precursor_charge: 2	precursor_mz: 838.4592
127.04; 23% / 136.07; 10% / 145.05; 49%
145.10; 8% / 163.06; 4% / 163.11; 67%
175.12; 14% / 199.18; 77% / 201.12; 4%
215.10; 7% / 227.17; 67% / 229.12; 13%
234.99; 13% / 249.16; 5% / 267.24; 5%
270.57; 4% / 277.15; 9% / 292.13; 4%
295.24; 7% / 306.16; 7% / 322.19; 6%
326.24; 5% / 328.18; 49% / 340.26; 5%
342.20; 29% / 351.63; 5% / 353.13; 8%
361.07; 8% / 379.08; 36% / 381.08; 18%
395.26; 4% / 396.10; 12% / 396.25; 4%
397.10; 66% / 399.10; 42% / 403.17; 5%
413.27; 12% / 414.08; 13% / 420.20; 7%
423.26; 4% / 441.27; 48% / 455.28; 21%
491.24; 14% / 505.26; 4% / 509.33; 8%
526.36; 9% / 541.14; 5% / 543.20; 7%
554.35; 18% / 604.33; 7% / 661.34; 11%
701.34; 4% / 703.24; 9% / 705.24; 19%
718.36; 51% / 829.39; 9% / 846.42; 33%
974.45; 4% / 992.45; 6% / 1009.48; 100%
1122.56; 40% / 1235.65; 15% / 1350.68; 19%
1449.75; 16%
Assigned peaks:
- y_1, 175.12
- y_2, 306.16
- y_3, 420.20
- y_4, 491.24
- y_6, 661.34
- y_7, 718.36
- y_8, 846.42
- y_9, 1009.48
- y_10, 1122.56
- y_11, 1235.65
- y_12, 1350.68
- y_13, 1449.75
- b_2, 227.17
- b_3, 326.24
- b_4, 441.27
- b_5, 554.35
- y_3-NH3, 403.17
- y_7-NH3, 701.34
- y_8-NH3, 829.39
- y_9-NH3, 992.45
- b_4-H2O, 423.26
- a_2, 199.18
- a_4, 413.27
- a_5, 526.36
- internal DL-CO, 201.12
- internal VD, 215.10
- internal DL, 229.12
- internal IY-CO, 249.16
- internal IY, 277.15
- internal YQ, 292.13
- internal IVD, 328.18
- internal DLI, 342.20
- internal DLIY, 505.26
- Imm-Y, 136.07
Candidate: LIVDLIYQGGIANMR (confident)
Formula: C75H126N20O21S | Monoisotopic mass: 1674.9127 Da | Mass error: -5.3 ppm | Backbone bonds with an ion: 12 of 14 | Neutral mass: 1674.904 Da | Order taken from the database: G10-I11

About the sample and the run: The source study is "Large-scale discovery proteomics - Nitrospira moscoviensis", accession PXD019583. The sample was sourced from Nitrospira moscoviensis. Sample details: run type: fraction series; strain: M-1; genome: NZ_CP011801.1; material: cells; medium: NOB mineral salts medium with nitrite; setting: membrane bioreactor, steady state; extract: soluble protein fraction, high pH reversed-phase fractionated; fraction: high pH fraction 8. Protein digestion was performed with trypsin. The instrument was Q Exactive.